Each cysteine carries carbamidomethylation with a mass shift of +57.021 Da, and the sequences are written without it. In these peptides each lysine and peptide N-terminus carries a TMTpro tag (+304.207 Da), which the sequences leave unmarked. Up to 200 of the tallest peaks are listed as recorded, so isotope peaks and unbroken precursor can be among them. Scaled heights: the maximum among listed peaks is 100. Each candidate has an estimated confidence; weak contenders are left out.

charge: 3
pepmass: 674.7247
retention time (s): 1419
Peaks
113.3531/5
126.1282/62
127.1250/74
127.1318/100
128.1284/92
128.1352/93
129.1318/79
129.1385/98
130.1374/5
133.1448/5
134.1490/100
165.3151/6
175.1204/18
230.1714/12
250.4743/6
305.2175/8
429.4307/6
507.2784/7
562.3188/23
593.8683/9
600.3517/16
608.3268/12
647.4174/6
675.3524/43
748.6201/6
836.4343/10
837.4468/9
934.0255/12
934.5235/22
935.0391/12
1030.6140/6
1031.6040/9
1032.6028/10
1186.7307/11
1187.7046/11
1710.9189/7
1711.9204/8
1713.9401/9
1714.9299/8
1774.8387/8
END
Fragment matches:
- reporter ion, 134.1490
- reporter ion, 127.1318
- reporter ion, 129.1385
- reporter ion, 128.1352
- reporter ion, 128.1284
- reporter ion, 129.1318
- reporter ion, 127.1250
- reporter ion, 126.1282
- y1, 175.1204
- y6, 600.3517
- b3, 608.3268
- y9, 1186.7307
- b5, 836.4343
- y9(2+), 593.8683
- cleaved tag, 305.2175
- b2, 507.2784
- reporter ion, 130.1374
- reporter ion, 133.1448
Call: SDTVEPGKPGVATR (90%)
Formula: C75[13C]14H150N20[15N]4O28
Monoisotopic mass: 2021.1402 Da
Backbone bonds with an ion: 5 of 13
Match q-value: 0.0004
Protein: Rho family-interacting cell polarization regulator 2 (Ripor2, Q80U16)
Residues: 521-534
Organism: Mus musculus
Order not fixed by the main ion series: S1-D2, V4-E5, P6-K8, P9-T13

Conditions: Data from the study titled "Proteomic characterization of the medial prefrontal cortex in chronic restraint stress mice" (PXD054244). Source species: Mus musculus. The sample: material: medial prefrontal cortex. Proteins were subjected to digestion with trypsin. Spectrometer: Orbitrap Fusion Lumos.